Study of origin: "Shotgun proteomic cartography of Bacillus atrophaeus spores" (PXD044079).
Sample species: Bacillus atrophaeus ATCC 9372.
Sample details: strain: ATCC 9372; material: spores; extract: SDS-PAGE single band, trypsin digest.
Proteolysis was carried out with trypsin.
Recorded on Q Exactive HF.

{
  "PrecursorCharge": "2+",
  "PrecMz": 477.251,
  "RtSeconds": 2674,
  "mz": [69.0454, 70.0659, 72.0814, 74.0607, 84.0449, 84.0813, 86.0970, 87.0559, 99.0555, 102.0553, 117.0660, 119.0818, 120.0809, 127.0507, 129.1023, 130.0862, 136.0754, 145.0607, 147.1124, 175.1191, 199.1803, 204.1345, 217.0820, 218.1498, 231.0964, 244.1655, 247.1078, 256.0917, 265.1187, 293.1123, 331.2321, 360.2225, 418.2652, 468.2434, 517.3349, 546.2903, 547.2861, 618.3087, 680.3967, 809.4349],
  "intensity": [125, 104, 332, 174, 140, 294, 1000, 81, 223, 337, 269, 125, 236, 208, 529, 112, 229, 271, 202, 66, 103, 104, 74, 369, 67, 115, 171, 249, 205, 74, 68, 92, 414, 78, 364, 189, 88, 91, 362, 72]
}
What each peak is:
- Imm-L/I, 86.0970
- y1-H2O, 129.1023
- y4, 418.2652
- y2, 218.1498
- y5, 517.3349
- y6, 680.3967
- Imm-E, 102.0553
- Imm-V, 72.0814
- Imm-K-NH3, 84.0813
- b2, 145.0607
- a2, 117.0660
- b3-H2O, 256.0917
- Imm-Y, 136.0754
- b2-H2O, 127.0507
- internal-EY-CO, 265.1187
- y1, 147.1124
- Imm-E-H2O, 84.0449
- y1-NH3, 130.0862
- p-H2O^2+, 468.2434
- internal-SE, 217.0820
- internal-EY, 293.1123
- y7, 809.4349
- y3, 331.2321
Top hit: GSEYVSIAK
Est. probability: 99%
PTMs: none
Chemical formula: C42H68N10O15
Calculated monoisotopic mass: 952.4866 Da
Explained intensity: 74%
Cleavages seen: 7 of 8
Protein match: YtxH domain-containing protein (BATR1942_12695, A0ABM5M045)
Position in protein: 63-71